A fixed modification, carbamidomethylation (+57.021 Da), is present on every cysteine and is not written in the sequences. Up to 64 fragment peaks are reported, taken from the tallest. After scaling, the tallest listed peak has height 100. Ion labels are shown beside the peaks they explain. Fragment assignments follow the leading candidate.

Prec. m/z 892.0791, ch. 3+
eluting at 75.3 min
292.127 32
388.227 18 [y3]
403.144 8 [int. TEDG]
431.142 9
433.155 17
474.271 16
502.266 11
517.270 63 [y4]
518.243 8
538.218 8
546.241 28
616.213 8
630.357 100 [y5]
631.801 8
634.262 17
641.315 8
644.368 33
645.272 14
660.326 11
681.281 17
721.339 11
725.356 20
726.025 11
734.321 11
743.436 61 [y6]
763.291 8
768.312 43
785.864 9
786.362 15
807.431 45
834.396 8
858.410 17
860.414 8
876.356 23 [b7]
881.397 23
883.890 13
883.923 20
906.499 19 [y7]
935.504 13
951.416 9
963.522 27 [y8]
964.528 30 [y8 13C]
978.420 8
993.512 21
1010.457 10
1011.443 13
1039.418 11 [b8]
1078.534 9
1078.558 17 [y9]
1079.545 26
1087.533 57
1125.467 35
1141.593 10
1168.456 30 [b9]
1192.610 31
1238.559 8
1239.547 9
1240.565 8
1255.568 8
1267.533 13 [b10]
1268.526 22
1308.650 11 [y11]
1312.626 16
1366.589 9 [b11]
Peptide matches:
1) WGYPNEEYEVVTEDGYILEVNR [very high]
PTMs: none | Theoretical neutral mass: 2673.2235 Da | Precursor error: -3.0 ppm | Matched intensity: 35% | Source protein: Gastric triacylglycerol lipase (LIPF, P07098) | Precursor neutral mass: 2673.215 Da | Order taken from the database: W1-E7, T12-E13, V20-R22

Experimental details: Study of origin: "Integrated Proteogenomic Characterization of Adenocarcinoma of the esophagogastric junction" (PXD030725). The sample was prepared from Homo sapiens. Conditions of this sample: material: esophagogastric junction tissue. Proteins were subjected to digestion with trypsin. Mass spectrometer used: autoflex.